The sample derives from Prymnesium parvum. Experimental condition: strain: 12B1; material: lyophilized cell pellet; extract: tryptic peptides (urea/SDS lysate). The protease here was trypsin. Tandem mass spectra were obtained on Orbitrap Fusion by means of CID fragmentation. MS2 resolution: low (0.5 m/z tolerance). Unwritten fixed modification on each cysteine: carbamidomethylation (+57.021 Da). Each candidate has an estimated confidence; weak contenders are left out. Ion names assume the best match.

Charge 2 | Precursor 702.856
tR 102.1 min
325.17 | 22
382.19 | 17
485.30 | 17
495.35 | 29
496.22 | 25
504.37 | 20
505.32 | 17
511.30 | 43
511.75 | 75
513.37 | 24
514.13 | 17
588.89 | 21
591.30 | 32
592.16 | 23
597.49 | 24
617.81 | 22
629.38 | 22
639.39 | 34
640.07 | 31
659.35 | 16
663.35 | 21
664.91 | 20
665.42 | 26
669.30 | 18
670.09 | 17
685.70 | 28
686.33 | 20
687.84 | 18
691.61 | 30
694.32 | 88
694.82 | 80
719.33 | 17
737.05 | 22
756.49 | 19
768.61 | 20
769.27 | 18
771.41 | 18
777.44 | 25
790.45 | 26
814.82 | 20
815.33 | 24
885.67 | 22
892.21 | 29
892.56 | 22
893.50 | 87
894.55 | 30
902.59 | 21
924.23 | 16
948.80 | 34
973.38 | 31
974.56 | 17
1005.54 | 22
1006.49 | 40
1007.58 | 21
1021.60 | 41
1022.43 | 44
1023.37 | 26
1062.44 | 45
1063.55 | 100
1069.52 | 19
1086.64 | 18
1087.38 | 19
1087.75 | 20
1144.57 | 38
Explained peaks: 504.37 [y4]; 591.30 [y5]; 777.44 [y6]; 892.21 [y7]; 1005.54 [y8]; 1062.44 [y9]; 513.37 [b6]; 325.17 [b4-H2O]; 382.19 [b5-H2O]; 495.35 [b6-H2O]
Candidate peptides:
#1 GATLGIDWSELSR [firm, 99%]
Modified residues: none; Elemental formula: C61H97N17O21; Calculated mass: 1403.7045 Da; Bond coverage: 6 of 12; Protein match: C2 domain-containing protein (AB1Y20_000286, A0AB34K7P3); Protein's organism: Prymnesium parvum; Precursor neutral mass: 1403.697 Da